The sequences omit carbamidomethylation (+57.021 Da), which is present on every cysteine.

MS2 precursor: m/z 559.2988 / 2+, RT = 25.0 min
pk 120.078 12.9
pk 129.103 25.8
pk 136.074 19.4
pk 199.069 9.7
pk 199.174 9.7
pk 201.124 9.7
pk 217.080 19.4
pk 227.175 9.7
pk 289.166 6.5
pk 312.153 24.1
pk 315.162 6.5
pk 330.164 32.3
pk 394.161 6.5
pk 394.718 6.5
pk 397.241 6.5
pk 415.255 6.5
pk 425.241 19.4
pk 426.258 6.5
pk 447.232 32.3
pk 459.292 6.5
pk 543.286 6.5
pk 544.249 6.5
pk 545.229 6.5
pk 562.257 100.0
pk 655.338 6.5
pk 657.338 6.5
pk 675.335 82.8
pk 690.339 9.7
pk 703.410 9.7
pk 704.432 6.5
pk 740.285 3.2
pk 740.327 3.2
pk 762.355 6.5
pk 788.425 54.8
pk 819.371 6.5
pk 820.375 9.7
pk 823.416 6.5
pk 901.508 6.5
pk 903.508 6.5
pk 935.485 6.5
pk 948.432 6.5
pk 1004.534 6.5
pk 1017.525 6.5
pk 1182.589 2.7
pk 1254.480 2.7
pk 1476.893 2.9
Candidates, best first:
#1 ESLLIDASNR, 90%
PTMs: none | Formula: C46H80N14O18 | Calculated monoisotopic mass: 1116.5775 Da | Cleavages seen: 6 of 9 | Taxon: Cicer arietinum
Interpreted peaks:
y(2) +NR	289.166
y(4) +AS	447.232
y(5) +D	562.257
y(6) +I	675.335
y(7) +L	788.425
y(7)^2	394.718
y(8) +L	901.508
b(2) +ES	217.080
b(3) +L	330.164
y(5)-18	544.249
y(5)-17	545.229
y(6)-18	657.338
b(2)-18	199.069
b(3)-18	312.153
b(4)-18	425.241
internal SL	201.124
internal LL	227.175

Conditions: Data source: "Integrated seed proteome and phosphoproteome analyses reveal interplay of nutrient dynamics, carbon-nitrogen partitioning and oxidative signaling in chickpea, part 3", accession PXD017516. The material is from Cicer arietinum. Cleaved with trypsin. The instrument used was TripleTOF 6600.